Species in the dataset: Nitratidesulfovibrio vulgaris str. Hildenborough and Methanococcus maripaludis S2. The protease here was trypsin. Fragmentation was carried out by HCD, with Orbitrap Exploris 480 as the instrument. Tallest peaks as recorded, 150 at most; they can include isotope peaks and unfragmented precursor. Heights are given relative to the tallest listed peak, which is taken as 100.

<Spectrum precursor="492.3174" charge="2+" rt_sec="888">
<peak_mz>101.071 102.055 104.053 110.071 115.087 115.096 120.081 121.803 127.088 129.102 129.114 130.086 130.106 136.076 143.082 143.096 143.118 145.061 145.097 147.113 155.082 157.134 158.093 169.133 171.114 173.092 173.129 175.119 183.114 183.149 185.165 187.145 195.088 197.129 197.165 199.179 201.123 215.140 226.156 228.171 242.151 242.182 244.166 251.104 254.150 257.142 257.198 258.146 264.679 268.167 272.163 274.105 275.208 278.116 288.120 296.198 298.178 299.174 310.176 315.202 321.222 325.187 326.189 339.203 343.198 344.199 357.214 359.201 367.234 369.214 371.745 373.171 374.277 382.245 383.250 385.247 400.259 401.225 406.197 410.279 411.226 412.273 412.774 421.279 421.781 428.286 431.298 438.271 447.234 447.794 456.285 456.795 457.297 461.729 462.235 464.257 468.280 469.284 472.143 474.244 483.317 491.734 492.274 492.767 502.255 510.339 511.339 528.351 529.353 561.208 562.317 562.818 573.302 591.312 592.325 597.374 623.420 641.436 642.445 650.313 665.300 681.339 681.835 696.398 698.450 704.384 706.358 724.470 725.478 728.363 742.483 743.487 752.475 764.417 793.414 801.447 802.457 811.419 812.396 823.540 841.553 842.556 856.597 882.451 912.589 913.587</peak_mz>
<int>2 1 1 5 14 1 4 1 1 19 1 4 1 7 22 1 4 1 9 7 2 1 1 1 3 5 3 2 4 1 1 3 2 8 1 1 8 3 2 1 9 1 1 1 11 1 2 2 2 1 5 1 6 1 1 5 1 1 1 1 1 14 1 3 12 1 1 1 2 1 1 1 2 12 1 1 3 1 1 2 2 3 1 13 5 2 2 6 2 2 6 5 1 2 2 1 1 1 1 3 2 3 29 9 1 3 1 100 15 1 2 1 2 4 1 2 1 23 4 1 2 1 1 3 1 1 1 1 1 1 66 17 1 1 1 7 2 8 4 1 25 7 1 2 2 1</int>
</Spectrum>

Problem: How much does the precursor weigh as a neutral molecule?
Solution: 982.620 Da, found by subtracting 1.00728 from the m/z and multiplying the difference by 2.

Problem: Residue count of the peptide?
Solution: Its length is 10 residues.

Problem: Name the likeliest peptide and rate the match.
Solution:
- AAVTIPGVKK, probability 99%

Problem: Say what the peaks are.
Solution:
115.087 → a2+
127.088 → internal-PG-CO
129.102 → y1-H2O+
130.086 → y1-NH3+
130.106 → y1-H2O+ M+1
143.082 → b2+
143.118 → internal-AV-CO
147.113 → y1+
155.082 → internal-PG
171.114 → internal-AV
173.129 → internal-VT-CO
183.114 → internal-VT-H2O
187.145 → internal-TI-CO
197.129 → internal-TI-H2O
201.123 → internal-VT
215.140 → internal-TI
228.171 → internal-VK
242.151 → b3+
254.150 → internal-PGV
257.198 → y2-H2O+
264.679 → y5++
268.167 → internal-IPG
272.163 → internal-AVT
275.208 → y2+
315.202 → a4+
321.222 → y6++
325.187 → b4-H2O+
326.189 → b4-H2O+ M+1
343.198 → b4+
344.199 → b4+ M+1
367.234 → internal-IPGV
369.214 → internal-TIPG
371.745 → y7++
374.277 → y3+
382.245 → internal-PGVK
383.250 → internal-PGVK M+1
385.247 → internal-AVTI
412.273 → y8-H2O++
412.774 → y8-H2O++ M+1
421.279 → y8++
421.781 → y8++ M+1
428.286 → a5+
431.298 → y4+
438.271 → b5-H2O+
447.794 → y9-H2O++
456.285 → b5+
456.795 → y9++
457.297 → y9++ M+1
528.351 → y5+
529.353 → y5+ M+1
641.436 → y6+
724.470 → y7-H2O+
725.478 → y7-H2O+ M+1
742.483 → y7+
743.487 → y7+ M+1
823.540 → y8-H2O+
841.553 → y8+
842.556 → y8+ M+1
912.589 → y9+
913.587 → y9+ M+1

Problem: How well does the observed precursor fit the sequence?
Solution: From the calculated m/z, 492.3160, an error of +2.8 ppm follows.